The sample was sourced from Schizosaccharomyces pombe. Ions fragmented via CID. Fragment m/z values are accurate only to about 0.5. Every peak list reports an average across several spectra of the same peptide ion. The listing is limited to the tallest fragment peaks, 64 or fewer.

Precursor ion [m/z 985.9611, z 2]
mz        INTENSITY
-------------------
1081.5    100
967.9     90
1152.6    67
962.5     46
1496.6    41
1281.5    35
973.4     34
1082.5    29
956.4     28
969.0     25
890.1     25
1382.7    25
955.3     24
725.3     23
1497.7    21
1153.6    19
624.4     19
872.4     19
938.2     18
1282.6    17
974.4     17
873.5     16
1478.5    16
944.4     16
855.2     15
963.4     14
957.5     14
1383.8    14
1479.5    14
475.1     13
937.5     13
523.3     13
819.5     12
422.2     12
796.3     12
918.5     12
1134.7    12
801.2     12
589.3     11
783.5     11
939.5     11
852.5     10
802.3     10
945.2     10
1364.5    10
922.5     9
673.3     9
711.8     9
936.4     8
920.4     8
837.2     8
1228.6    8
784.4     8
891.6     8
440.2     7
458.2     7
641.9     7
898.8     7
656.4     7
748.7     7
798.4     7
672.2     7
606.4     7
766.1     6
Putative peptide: SSSNVNTEATPSATTTTSSK, probability 99%
Mods: none | Chemical formula: C77H131N23O37 | Share of listed intensity explained: 54% | Bonds covered: 12 of 19 | From protein: Probable RNA-binding protein sce3 (sce3, O14369) | Organism: Schizosaccharomyces pombe | Stretches of unproven order: S3-N4, T10-S12, T17-K20
Annotation: 422.2 y4, 458.2 b5-NH3, 475.1 b5, 523.3 y5, 589.3 b6, 606.4 y6-H2O, 624.4 y6, 672.2 b7-H2O, 673.3 b7-NH3, 725.3 y7, 748.7 y15++, 796.3 y8, 798.4 y16++, 801.2 b8-H2O, 819.5 b8, 872.4 b9-H2O, 890.1 b9 or y18-H2O++, 898.8 y18++, 973.4 b10-H2O, 1081.5 y11, 1082.5 y11 isotope, 1152.6 y12, 1153.6 y12 isotope, 1228.6 b13-H2O, 1281.5 y13, 1282.6 y13 isotope, 1382.7 y14, 1383.8 y14 isotope, 1496.6 y15, 1497.7 y15 isotope